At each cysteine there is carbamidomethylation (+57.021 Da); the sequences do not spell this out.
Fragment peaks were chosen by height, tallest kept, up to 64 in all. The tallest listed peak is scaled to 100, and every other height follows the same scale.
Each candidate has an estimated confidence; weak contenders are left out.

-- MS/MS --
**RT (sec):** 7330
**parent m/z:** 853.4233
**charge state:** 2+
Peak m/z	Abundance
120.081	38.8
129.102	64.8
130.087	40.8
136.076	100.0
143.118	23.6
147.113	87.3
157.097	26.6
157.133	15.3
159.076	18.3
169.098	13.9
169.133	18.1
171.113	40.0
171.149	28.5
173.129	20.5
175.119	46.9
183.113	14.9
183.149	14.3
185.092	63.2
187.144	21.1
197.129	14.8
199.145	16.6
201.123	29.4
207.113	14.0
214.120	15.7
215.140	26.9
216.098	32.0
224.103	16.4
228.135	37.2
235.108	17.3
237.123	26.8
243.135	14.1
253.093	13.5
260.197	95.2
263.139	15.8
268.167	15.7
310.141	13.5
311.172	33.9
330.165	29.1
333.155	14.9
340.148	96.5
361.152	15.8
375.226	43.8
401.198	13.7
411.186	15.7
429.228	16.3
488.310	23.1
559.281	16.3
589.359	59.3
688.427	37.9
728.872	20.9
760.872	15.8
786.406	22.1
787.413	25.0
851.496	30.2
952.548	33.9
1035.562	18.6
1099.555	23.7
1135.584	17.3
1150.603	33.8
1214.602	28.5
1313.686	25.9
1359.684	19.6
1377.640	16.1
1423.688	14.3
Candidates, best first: {"IGGTYDM[Oxidation]TYVTLDIK": "99%"}
Molecular formula: C76H120N16O26S
Monoisotopic mass: 1704.8280 Da
Bond coverage: 11 of 14
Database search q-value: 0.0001
From protein: Transthyretin-like protein 16 (ttr-16, P55955)
Taxon: Caenorhabditis elegans
Measured neutral mass: 1704.832 Da
Order not fixed by the main ion series: I1-G2, T4-Y5, D6-M7
Peak assignments: 129.10: y1-H2O+ | 130.09: y1-NH3+ | 136.08: imm Y | 143.12: a2+ | 147.11: y1+ | 159.08: internal GT | 171.11: b2+ | 173.13: internal VT-CO | 183.11: internal VT-H2O | 187.14: internal TL-CO | 197.13: internal TL-H2O | 201.12: internal VT | 215.14: internal TL | 216.10: internal GGT | 228.14: b3+ | 260.20: y2+ | 263.14: internal YV | 311.17: b4-H2O+ | 330.17: internal TLD | 375.23: y3+ | 488.31: y4+ | 589.36: y5+ | 688.43: y6+ | 851.50: y7+ | 952.55: y8+ | 1150.60: y10-CH4SO+ | 1214.60: y10+

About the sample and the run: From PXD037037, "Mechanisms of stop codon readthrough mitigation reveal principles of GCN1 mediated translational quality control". Species in the dataset: Caenorhabditis elegans and Homo sapiens. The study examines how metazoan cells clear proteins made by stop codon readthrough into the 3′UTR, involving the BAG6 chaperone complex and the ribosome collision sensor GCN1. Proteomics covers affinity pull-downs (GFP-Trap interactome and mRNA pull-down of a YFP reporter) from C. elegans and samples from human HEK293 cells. Digestion: trypsin. The spectra come from Q Exactive HF, and fragmentation was by HCD.